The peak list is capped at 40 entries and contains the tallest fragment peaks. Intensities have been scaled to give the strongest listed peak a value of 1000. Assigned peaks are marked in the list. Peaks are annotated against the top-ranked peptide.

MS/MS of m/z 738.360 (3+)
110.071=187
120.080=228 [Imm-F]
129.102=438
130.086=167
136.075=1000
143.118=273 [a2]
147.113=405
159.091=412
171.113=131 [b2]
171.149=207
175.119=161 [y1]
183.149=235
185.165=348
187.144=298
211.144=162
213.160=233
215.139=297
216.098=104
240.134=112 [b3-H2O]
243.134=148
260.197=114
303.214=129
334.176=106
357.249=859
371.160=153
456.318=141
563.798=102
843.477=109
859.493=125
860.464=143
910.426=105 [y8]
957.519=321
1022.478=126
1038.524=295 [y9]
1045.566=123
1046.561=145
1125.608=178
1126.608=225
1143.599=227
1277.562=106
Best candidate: GLSENTTEETLKESFEGSVR (prob. 0.60); none of these (prob. 0.40)
Probably co-isolated: LGYWNQQMVPIK [z=2] - y1 = 147.113, y2 = 260.197, b3 = 334.176, y3 = 357.249, y4 = 456.318, y7 = 843.477, y8 = 957.519, y9 = 1143.599

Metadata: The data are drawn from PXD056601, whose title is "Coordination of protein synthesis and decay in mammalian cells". The sample comes from Mus musculus. The digest was prepared with trypsin. The instrument was Orbitrap Exploris 480, and the fragmentation method was HCD.